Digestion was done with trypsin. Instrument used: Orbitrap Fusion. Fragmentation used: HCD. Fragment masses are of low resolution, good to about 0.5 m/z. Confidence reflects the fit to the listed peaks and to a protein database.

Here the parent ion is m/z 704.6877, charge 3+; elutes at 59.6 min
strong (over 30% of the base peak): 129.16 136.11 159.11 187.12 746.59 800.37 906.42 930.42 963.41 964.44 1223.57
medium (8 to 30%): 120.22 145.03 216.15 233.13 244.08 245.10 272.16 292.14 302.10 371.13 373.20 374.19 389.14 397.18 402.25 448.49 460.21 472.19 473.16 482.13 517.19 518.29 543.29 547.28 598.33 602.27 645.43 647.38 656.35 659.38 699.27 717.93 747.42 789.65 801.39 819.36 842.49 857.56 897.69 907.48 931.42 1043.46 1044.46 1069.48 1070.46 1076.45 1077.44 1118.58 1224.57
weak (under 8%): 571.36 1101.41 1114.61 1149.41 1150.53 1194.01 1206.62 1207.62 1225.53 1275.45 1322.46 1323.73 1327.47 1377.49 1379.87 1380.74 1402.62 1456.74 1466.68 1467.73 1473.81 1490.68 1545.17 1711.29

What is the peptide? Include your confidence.
KTIEVDDELYSYIASHTK
Reliability: 99%
Other possibilities: none

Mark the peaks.
472.19 is y4; 543.29 is y5; 272.16 is y5(2+); 656.35 is y6; 819.36 is y7; 906.42 is y8; 1069.48 is y9; 571.36 is b5; 930.42 is b8; 1043.46 is b9; 1206.62 is b10; 1456.74 is b12; 129.16 is y1-18; 647.38 is b11(2+) or y11-18(2+); 136.11 is Y immonium; 907.48 is y8 13C; 931.42 is b8 13C; 1044.46 is b9 13C; 1070.46 is y9 13C; 1207.62 is b10 13C

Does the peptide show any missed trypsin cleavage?
1, located after K1.